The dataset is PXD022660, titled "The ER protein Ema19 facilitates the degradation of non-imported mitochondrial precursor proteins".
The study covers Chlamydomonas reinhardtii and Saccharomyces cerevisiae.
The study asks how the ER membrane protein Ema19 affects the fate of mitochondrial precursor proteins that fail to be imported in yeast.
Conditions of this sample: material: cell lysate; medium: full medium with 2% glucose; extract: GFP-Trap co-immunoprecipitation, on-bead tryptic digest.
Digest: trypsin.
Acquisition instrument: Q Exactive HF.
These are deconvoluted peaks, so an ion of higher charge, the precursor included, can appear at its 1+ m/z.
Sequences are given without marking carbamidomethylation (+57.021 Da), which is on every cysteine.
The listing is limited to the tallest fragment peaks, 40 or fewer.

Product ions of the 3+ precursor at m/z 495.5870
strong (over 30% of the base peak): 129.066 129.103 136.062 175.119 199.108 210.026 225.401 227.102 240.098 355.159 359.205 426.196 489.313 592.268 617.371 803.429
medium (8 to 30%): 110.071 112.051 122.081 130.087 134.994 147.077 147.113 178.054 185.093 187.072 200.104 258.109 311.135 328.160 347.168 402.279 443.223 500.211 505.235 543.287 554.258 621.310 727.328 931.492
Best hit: PEQAQQGEQSVKR (99%)
PTMs: none; Molecular formula: C60H101N21O23; Monoisotopic mass: 1483.7379 Da; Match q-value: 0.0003; Protein: Activator of stress genes 1 (ASG1, P40467); Position in protein: 2-14; Taxon: Saccharomyces cerevisiae; Observed mass: 1483.739 Da; Order not shown by the fragments: P1-E2, G7-E8, V11-K12
Peak identities: 175.119 y1 | 187.072 internal GE | 199.108 a2 | 200.104 internal QA | 227.102 b2 | 240.098 internal EQ-H2O | 258.109 internal EQ | 328.160 internal QAQ | 355.159 b3 | 402.279 y3 | 426.196 b4 | 489.313 y4 | 554.258 b5 | 617.371 y5 | 621.310 y11-NH3++ | 803.429 y7 | 931.492 y8